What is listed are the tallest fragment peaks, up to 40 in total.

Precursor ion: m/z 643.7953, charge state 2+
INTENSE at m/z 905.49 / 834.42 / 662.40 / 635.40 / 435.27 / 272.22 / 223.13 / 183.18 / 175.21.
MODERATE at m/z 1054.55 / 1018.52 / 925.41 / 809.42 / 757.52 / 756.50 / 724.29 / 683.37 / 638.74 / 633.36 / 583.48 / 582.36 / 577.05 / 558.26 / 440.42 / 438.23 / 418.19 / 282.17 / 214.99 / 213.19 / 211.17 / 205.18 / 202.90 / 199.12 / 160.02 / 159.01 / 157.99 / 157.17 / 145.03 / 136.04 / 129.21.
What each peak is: 175.21 [y1 +R] | 272.22 [y2 +P] | 435.27 [y3 +Y] | 582.36 [y4 +F] | 683.37 [y5 +T] | 925.41 [y7 +NQ] | 1054.55 [y8 +E] | 157.17 [y1-H2O] | 418.19 [y3-NH3] | 214.99 [b2-H2O] | 834.42 [b7-H2O] | 205.18 [a2] | 136.04 [Y immonium]
Best hit: MTENQTFYPR
Probability correct: 99%
Mods: none; Theoretical neutral mass: 1285.5761 Da; Precursor mass error: -0.1 ppm; Share of listed intensity explained: 32%; Bond coverage: 7 of 9

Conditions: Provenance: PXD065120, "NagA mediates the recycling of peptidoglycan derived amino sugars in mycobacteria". The sample was sourced from Mycolicibacterium smegmatis. Sample conditions: material: whole cells; medium: Middlebrook 7H9; time: mid-exponential phase (OD600 0.8); genotype: nagA deletion mutant. Digestion: trypsin. Instrument used: Orbitrap Fusion. Fragments were measured at unit resolution, so match them within 0.5 m/z.